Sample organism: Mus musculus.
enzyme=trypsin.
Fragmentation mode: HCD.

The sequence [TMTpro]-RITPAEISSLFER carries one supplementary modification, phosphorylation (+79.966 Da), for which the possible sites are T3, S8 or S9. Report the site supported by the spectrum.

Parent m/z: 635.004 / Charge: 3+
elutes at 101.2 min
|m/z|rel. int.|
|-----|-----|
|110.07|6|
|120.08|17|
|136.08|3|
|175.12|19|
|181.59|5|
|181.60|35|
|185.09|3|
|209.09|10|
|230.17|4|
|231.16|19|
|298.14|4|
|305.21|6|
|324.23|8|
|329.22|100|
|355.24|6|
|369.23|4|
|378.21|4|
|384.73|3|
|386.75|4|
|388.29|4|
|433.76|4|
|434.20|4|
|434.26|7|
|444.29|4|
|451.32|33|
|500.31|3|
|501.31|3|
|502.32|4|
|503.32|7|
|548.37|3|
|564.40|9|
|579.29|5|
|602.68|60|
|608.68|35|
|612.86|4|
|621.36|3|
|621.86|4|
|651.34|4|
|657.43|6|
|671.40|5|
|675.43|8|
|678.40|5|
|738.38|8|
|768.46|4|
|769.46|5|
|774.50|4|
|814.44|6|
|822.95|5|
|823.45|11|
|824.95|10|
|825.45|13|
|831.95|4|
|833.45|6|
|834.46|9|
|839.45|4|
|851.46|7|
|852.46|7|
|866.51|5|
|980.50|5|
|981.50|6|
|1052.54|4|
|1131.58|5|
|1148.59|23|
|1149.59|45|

The peptide is [TMTpro]-RIT[Phospho]PAEISSLFER, with the modification on T3. y6 at 738.38, b4 at 852.46 and y10 at 1148.59 can be explained by T3 but not by S8. Take y6 at 738.38, b4 at 852.46 and y10 at 1148.59: this evidence fits T3 and not S9.

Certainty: high, 99%
Matched peaks:
120.08	imm F
175.12	y1
231.16	b1++
298.14	int(PAE)
305.21	intact tag
329.22	b3-H3PO4++
378.21	b3++
434.20	y3-NH3
621.36	b9-H3PO4++
621.86	b9-H3PO4++ 13C
651.34	y5
657.43	b3-H3PO4
738.38	y6
833.45	y7-H2O
834.46	b4-H2O
851.46	y7
852.46	b4
980.50	y8
981.50	y8 13C
1052.54	b6
1148.59	y10